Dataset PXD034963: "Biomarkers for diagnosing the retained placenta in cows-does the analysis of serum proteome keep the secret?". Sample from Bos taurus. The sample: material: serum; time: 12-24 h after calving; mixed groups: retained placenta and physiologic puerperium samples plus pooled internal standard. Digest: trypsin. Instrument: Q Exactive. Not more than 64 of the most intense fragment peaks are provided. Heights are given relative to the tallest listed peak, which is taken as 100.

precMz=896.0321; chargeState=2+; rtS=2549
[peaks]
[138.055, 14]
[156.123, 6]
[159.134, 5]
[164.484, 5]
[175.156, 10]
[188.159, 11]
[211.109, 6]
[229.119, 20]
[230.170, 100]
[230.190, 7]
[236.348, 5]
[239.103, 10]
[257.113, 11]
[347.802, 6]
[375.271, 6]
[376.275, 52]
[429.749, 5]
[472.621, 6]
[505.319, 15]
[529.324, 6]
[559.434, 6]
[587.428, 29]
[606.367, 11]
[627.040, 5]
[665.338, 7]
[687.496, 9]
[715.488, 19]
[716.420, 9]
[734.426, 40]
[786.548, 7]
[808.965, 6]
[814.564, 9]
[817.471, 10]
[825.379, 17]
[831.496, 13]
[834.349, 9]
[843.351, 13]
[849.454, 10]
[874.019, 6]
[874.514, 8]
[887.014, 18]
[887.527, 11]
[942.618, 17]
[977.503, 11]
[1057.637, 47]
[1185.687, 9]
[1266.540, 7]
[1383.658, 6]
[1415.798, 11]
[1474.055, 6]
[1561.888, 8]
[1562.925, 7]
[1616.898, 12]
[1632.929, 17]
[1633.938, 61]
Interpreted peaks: 376.275 y1, 505.319 y2, 606.367 y3, 734.426 y4, 849.454 y5, 977.503 y6, 587.428 b1, 715.488 b2, 814.564 b3, 942.618 b4, 1057.637 b5, 529.324 b5++, 1185.687 b6, 1415.798 b8, 716.420 y4-H2O, 559.434 a1, 687.496 a2, 887.014 parent-H2O++, 887.527 parent-NH3++, 230.170 intact tag
Assignment: [TMT6plex]-K[TMT6plex]QVQDQTEK[TMT6plex]
Assignment confidence: near certain, 99%
Alternative assignments: none found
Share of listed intensity explained: 55% | Backbone bonds with an ion: 8 of 8 | Source protein: Prothrombin (F2, P00735) | Protein positions: 348-356 | Protein's organism: Bos taurus | Stretches of unproven order: none